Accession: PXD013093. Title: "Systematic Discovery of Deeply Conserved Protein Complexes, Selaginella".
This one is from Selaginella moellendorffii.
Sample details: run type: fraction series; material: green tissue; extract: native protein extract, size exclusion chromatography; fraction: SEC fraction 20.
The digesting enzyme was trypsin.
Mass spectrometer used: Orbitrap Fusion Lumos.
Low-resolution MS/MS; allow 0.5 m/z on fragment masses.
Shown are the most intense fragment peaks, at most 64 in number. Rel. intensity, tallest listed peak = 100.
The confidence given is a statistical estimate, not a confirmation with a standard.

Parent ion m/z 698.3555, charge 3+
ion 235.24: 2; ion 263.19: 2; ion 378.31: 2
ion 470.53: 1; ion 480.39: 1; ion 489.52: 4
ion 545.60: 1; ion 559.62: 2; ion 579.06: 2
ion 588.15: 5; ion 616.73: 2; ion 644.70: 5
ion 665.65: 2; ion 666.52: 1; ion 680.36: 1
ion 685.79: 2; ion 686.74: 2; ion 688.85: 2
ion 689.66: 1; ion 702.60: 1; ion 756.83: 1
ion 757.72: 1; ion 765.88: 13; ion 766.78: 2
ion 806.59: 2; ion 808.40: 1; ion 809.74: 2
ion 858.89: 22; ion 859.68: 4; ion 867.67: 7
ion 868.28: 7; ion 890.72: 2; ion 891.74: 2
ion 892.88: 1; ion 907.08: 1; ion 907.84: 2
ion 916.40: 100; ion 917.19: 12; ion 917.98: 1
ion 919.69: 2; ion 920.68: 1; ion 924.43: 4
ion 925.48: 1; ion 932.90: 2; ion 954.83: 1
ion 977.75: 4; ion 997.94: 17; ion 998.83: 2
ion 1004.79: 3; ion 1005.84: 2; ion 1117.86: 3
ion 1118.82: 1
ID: VYDWELINETKPIWMR
ID confidence: fairly high, 90%
Chemical formula: C98H145N23O26S; Theoretical neutral mass: 2092.0452 Da; Explained intensity: 61%; Backbone bonds with an ion: 5 of 15; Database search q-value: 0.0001; Order taken from the database: E5-L6, I7-R16
Interpreted peaks: [(644.70, "y10++"), (765.88, "y12++"), (858.89, "y13++"), (916.40, "y14++"), (997.94, "y15++"), (665.65, "y15+++"), (378.31, "b3+"), (235.24, "a2+")]